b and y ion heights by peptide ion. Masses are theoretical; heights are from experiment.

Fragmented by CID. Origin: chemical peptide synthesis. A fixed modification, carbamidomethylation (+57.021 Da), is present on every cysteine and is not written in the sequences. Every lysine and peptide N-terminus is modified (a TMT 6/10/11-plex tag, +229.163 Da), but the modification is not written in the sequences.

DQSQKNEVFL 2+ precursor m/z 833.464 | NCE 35
-----
• 345.197 8% (b1)
• 473.256 3% (b2)
• 523.306 5% (b5++)
• 560.288 2% (b3)
• 580.327 16% (b6++)
• 644.849 99% (b7++)
• 688.346 3% (b4)
• 694.383 100% (b8++)
• 767.917 69% (b9++)
• 978.582 4% (y6)
• 1045.604 2% (b5)
• 1106.641 2% (y7)
• 1159.647 1% (b6)
• 1193.673 3% (y8)
• 1288.690 1% (b7)
• 1321.731 6% (y9)
-----

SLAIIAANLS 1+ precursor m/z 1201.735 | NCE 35
-----
• 430.286 9% (b2)
• 501.323 32% (b3)
• 614.407 51% (b4)
• 727.492 62% (b5)
• 798.529 63% (b6)
• 869.566 59% (b7)
• 983.609 72% (b8)
• 1096.693 100% (b9)
-----

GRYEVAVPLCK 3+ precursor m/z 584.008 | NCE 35
-----
• 222.150 1% (b2++)
• 268.657 2% (y2++)
• 303.682 1% (b3++)
• 325.199 2% (y3++)
• 368.203 13% (b4++)
• 373.725 35% (y4++)
• 376.276 12% (y1)
• 417.737 6% (b5++)
• 423.259 5% (y5++)
• 443.293 3% (b2)
• 453.256 60% (b6++)
• 458.778 3% (y6++)
• 502.790 100% (b7++)
• 508.312 3% (y7++)
• 536.306 46% (y2)
• 551.316 27% (b8++)
• 572.833 1% (y8++)
• 607.858 10% (b9++)
• 649.390 17% (y3)
• 687.874 2% (b10++)
• 735.399 2% (b4)
• 746.443 89% (y4)
• 834.467 2% (b5)
• 845.512 5% (y5)
• 905.504 16% (b6)
• 916.549 2% (y6)
• 1004.573 38% (b7)
• 1015.617 3% (y7)
-----

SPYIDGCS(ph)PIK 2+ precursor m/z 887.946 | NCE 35
-----
• 317.202 12% (b1)
• 376.276 31% (y1)
• 414.255 3% (b2)
• 489.360 4% (y2)
• 543.249 2% (y7++)
• 577.318 7% (b3)
• 586.413 94% (y3)
• 681.322 8% (y9++)
• 690.402 14% (b4)
• 729.849 7% (y10++)
• 753.411 2% (y4)
• 805.429 100% (b5)
• 862.451 8% (b6)
• 913.442 1% (y5)
• 970.463 46% (y6)
• 1022.481 4% (b7)
• 1085.490 8% (y7)
• 1189.480 2% (b8)
• 1198.574 3% (y8)
• 1361.637 7% (y9)
• 1399.617 13% (b10)
• 1458.690 9% (y10)
-----

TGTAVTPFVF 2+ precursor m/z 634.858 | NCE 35
-----
• 265.155 4% (y2)
• 489.287 4% (b3)
• 509.276 77% (y4)
• 560.324 12% (b4)
• 610.324 35% (y5)
• 659.393 46% (b5)
• 760.440 100% (b6)
• 938.498 8% (y9)
• 1004.561 19% (b8)
• 1103.630 8% (b9)
-----

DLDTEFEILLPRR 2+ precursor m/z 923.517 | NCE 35
-----
• 345.197 19% (b1)
• 428.273 9% (y3)
• 458.281 8% (b2)
• 522.322 8% (y8++)
• 541.357 4% (y4)
• 573.308 92% (b3)
• 586.843 2% (y9++)
• 637.367 45% (y10++)
• 654.441 6% (y5)
• 674.356 6% (b4)
• 694.880 5% (y11++)
• 751.422 100% (y12++)
• 767.525 19% (y6)
• 803.398 27% (b5)
• 836.461 56% (b12++)
• 896.568 8% (y7)
• 950.467 8% (b6)
• 1043.636 21% (y8)
• 1079.509 32% (b7)
• 1172.679 3% (y9)
• 1192.594 18% (b8)
• 1273.726 62% (y10)
• 1305.678 25% (b9)
• 1388.753 4% (y11)
• 1418.762 24% (b10)
• 1501.837 9% (y12)
• 1515.814 1% (b11)
• 1671.916 39% (b12)
-----